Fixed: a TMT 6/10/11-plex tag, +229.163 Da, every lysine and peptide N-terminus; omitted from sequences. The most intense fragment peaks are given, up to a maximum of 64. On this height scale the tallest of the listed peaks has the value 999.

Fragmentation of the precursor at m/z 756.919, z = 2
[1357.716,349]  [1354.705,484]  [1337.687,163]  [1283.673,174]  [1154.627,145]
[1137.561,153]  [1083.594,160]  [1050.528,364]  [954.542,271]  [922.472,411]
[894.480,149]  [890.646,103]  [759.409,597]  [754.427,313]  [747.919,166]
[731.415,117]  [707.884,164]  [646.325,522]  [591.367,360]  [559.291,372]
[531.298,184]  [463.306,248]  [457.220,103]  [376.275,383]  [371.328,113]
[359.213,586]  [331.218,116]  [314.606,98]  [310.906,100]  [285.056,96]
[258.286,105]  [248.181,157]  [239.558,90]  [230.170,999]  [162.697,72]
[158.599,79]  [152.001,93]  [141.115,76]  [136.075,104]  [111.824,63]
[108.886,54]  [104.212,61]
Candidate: EAESLYQSK
Match confidence: near certain, 99%
Alternatives: none in contention
Mods: only the fixed ones
Formula: C61[13C]8H111N13[15N]2O22
Share of listed intensity explained: 71%
Bond coverage: 8 of 8
Source protein: Keratin, type II cytoskeletal 1 (KRT1, P04264)
Organism: Homo sapiens
Peptide ends: one end was not made by the enzyme
Explained peaks:
136.075	immonium Y
230.170	whole tag
331.218	a1
359.213	b1
376.275	y1
463.306	y2
531.298	a3
559.291	b3
591.367	y3
646.325	b4
731.415	a5
747.919	p-H2O++
754.427	y4
759.409	b5
894.480	a6
922.472	b6
954.542	y6
1050.528	b7
1083.594	y7
1137.561	b8
1154.627	y8

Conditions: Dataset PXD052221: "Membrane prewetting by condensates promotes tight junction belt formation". The sample originates from Canis lupus familiaris. The sample: strain: MDCK-II. Cleavage enzyme: trypsin. The instrument in this experiment was Orbitrap Fusion Lumos.